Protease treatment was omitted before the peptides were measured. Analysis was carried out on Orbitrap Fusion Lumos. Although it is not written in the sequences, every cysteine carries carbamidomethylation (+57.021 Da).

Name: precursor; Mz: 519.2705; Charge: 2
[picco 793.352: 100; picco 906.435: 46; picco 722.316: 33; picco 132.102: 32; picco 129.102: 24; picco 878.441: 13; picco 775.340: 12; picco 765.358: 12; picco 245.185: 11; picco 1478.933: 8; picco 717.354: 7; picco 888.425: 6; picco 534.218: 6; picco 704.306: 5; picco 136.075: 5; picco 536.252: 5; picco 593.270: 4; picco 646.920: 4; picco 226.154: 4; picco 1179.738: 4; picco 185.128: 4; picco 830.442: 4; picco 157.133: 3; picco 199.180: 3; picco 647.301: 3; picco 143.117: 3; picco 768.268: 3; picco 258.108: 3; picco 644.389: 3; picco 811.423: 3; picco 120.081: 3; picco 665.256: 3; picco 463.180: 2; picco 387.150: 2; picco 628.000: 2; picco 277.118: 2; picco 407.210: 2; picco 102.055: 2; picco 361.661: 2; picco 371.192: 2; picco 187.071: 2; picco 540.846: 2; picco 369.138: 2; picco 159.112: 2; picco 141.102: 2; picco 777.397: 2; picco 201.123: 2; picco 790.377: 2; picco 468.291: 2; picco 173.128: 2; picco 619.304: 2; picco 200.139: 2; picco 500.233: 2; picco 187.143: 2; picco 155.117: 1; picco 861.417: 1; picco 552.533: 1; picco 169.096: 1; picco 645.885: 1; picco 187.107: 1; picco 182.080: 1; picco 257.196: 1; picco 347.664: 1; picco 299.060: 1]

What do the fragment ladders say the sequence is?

With m/z 519.2705 and charge 2+, the precursor has a neutral mass of 1036.526 Da.

b series read N-terminus first; origin at a proton (1.007):
b? 407.210: +406.203 = residues not identified by this step
b? 536.252: +129.042 = E
b? 593.270: +57.018 = G
b? 722.316: +129.046 = E
b? 793.352: +71.036 = A
b? 906.435: +113.083 = L/I
From the end of the b ladder to the whole peptide (MH+, less water): 113.09 = L/I

What the steps support is {406.203}EGEALL; they leave the rest open. L stands for leucine or isoleucine, which have the same mass.

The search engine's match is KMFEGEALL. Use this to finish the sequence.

KMF weighs 406.204, for the gap of 406.203.
Its calculated mass is 1036.526 Da, and the precursor gives 1036.526.

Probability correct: 99%
Fragment assignments: [(132.102, "y1+ +L"), (245.185, "y2+ +L"), (407.210, "b3+ +KMF"), (536.252, "b4+ +E"), (593.270, "b5+ +G"), (722.316, "b6+ +E"), (361.661, "b6++"), (793.352, "b7+ +A"), (906.435, "b8+ +L"), (704.306, "b6-H2O+"), (775.340, "b7-H2O+"), (888.425, "b8-H2O+"), (765.358, "a7+"), (878.441, "a8+"), (157.133, "int. AL-CO"), (185.128, "int. AL"), (187.071, "int. EG"), (258.108, "int. GEA"), (277.118, "int. FE"), (371.192, "int. GEAL"), (387.150, "int. EGEA"), (463.180, "int. FEGE"), (102.055, "Imm-E"), (120.081, "Imm-F")]